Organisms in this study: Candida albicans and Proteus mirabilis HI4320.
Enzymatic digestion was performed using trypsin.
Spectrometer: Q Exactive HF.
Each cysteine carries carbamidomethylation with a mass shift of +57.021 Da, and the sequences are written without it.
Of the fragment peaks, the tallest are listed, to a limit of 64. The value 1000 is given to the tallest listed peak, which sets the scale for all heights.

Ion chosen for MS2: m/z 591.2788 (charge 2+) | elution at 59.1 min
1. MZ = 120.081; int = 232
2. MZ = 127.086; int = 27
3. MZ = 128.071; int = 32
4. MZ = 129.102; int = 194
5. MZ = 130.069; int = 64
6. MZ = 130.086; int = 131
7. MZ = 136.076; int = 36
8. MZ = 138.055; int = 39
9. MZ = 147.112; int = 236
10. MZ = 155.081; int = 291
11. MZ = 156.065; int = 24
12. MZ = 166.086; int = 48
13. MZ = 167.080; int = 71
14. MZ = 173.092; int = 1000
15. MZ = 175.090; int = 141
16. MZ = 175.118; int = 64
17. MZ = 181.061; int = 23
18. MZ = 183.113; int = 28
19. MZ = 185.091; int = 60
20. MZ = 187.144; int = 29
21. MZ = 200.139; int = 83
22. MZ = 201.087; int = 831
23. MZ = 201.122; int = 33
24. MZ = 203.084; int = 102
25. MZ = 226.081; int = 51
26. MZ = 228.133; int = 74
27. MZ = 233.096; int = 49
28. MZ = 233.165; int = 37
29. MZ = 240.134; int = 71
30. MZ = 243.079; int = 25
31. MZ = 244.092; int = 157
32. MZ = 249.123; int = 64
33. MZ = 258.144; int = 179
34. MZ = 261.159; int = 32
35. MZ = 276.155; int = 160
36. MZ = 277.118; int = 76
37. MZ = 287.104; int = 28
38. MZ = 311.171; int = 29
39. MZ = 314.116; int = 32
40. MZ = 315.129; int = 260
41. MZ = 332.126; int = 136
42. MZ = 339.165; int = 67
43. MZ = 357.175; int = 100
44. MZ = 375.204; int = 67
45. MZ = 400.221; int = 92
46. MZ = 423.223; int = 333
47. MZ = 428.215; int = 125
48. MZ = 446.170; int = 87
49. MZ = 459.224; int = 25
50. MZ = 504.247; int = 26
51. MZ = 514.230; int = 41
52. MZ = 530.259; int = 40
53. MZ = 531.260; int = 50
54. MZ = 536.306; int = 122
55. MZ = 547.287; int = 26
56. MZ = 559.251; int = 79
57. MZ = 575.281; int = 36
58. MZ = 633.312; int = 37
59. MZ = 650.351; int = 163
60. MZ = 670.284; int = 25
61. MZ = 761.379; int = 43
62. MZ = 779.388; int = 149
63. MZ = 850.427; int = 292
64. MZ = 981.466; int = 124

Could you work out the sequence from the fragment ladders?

Precursor (2+) at m/z 591.2788: neutral mass 1180.543 Da.

y series (read from the C-terminus; start 19.018, water plus a proton):
y1 147.112: +128.094 = K
y2 276.155: +129.043 = E
y3 423.223: +147.068 = F
y4 536.306: +113.083 = L/I
y5 650.351: +114.045 = N
y6 779.388: +129.037 = E
y7 850.427: +71.039 = A
y8 981.466: +131.039 = M
MH+ minus the last y ion: 200.08 = a gap consistent with A + E

Starting from a proton (1.007), the b series reads from the N-terminus:
b2 201.087: +200.080 = a gap consistent with A + E
b3 332.126: +131.039 = M

That gives {200.080}MAENLFEK; these steps do not settle the rest. L stands for leucine or isoleucine, which have the same mass.

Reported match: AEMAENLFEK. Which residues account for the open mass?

Gap 200.080 -> AE (200.080)
Whole peptide: calculated 1180.543 Da, measured 1180.543.

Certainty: near certain
Ion assignments: y1 at 147.11; y2 at 276.16; y3 at 423.22; y4 at 536.31; y5 at 650.35; y6 at 779.39; y7 at 850.43; y8 at 981.47; b2 at 201.09; b3 at 332.13; y1-H2O at 129.10; y1-NH3 at 130.09; y2-H2O at 258.14; y6-H2O at 761.38; b3-H2O at 314.12; a2 at 173.09; int MA-CO at 175.09; int NL-CO at 200.14; int MA at 203.08; int EN-H2O at 226.08; int NL at 228.13; int LF-CO at 233.17; int EN at 244.09; int FE-CO at 249.12; int LF at 261.16; int FE at 277.12; int AEN at 315.13; int ENL-H2O at 339.17; int ENL at 357.18; int NLF at 375.20; int AENL at 428.22; int MAEN at 446.17; int ENLF at 504.25; immonium F at 120.08